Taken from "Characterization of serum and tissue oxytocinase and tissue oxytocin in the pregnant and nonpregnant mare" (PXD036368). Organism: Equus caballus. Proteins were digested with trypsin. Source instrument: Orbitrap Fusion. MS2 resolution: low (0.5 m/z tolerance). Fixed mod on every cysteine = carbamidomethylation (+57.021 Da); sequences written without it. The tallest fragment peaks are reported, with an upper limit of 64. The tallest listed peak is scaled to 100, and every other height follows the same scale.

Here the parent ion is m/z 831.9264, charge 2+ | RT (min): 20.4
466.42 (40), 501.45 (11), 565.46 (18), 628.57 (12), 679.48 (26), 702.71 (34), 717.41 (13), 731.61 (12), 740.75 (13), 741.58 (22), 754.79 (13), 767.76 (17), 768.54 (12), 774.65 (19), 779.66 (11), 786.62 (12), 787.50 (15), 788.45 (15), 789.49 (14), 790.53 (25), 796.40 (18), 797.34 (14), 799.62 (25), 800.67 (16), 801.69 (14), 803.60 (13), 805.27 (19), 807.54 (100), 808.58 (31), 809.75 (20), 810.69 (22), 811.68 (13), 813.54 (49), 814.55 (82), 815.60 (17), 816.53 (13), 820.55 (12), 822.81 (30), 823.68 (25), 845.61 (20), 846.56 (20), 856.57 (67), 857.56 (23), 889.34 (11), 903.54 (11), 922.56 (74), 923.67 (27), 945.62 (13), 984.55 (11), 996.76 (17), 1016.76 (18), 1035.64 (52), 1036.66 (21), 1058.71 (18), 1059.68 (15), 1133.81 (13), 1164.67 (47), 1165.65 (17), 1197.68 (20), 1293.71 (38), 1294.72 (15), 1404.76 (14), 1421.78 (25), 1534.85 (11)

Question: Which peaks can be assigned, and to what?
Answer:
y4 466.42
y5 +V 565.46
y6 +N 679.48
y7 +Q 807.54
y8 +D 922.56
y9 +I 1035.64
y10 +E 1164.67
y11 +E 1293.71
y12 +Q 1421.78
y13 +I 1534.85
b5 628.57
b6 +I 741.58
b7 +D 856.57
b8 +Q 984.55
b10 +NV 1197.68
y7-NH3 790.53
y12-NH3 1404.76
precursor-H2O 2+ 822.81
y7 13C 808.58
b7 13C 857.56
y8 13C 923.67
y9 13C 1036.66
y10 13C 1165.65
y11 13C 1294.72

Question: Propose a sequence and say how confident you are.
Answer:
1) KIQEEIDQNVGFSR [almost certain]

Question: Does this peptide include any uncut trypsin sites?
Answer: 1 missed: after K1.

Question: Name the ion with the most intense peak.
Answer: m/z 807.54 is y7: the last 7 residues (QNVGFSR), charge 1+.